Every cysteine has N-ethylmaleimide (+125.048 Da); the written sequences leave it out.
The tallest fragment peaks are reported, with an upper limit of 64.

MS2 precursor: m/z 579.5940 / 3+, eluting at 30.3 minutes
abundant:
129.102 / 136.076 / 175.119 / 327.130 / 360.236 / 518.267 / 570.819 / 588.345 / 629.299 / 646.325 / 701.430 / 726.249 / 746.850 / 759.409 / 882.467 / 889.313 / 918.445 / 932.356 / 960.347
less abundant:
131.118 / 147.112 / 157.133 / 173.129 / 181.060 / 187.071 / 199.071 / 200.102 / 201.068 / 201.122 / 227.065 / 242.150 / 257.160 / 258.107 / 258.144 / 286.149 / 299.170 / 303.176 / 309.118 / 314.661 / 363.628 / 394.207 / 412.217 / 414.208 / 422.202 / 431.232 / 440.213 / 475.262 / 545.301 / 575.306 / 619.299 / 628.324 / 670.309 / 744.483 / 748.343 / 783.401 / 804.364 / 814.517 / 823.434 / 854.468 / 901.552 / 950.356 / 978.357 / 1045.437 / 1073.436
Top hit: EDCDRYALQSQQR, almost certain, 99%
Chemical formula: C70H109N23O27S | Theoretical neutral mass: 1735.7584 Da | Intensity explained: 50% | Bonds covered: 9 of 12 | Protein match: 3-ketoacyl-CoA thiolase, mitochondrial (Acaa2, P13437) | Location: 177-189 | Taxon: Rattus norvegicus
Interpreted peaks: [(136.076, "imm. Y"), (175.119, "y1"), (227.065, "b2-H2O"), (242.150, "LQ internal"), (286.149, "y2-NH3"), (303.176, "y2"), (314.661, "y5-H2O^2"), (363.628, "b5-H2O^2"), (414.208, "y3-NH3"), (431.232, "y3"), (518.267, "y4"), (575.306, "y9^2"), (629.299, "y5-NH3"), (646.325, "y5"), (726.249, "b5-H2O"), (746.850, "y11^2"), (759.409, "y6"), (804.364, "y12^2"), (889.313, "b6-H2O"), (960.347, "b7-H2O"), (978.357, "b7"), (1073.436, "b8-H2O")]

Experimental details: This sample is of Rattus norvegicus origin. Recorded for this sample: material: cardiac mitochondria; treatment: ex vivo ischemia-reperfusion; medium: hyperglycemic Krebs-Henseleit buffer. Enzymatic digestion was performed using trypsin. The measurements were made on Q Exactive HF.